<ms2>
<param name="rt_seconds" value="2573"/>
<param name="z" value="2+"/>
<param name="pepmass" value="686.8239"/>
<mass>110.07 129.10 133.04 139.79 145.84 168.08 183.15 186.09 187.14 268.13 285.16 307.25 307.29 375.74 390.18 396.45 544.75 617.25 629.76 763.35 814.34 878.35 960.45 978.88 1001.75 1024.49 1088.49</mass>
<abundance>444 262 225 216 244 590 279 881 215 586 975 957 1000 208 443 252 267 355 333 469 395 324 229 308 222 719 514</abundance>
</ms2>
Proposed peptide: QGVPLNFYC(cam)M(ox)K 90%
Mods: carbamidomethylation on C9 and oxidation on M10
Molecular formula: C61H93N15O17S2
Calculated monoisotopic mass: 1371.6315 Da
Precursor error: +1.3 ppm
Share of listed intensity explained: 52%
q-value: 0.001
Measured neutral mass: 1371.633 Da
Ion assignments: y4 (617.25) | y6 (878.35) | y8 (1088.49) | y8^2 (544.75) | b2 (186.09) | b3 (285.16) | y1-18 (129.10) | y3-64 (390.18) | y8-64 (1024.49) | b2-18 (168.08) | b3-17 (268.13) | C(cam) immonium (133.04)

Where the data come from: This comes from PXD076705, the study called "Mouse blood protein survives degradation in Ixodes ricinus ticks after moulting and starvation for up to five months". The sample was taken from Ixodes ricinus. Enzyme: trypsin. The peptide ions were fragmented by HCD; the mass spectrometer was Q Exactive HF.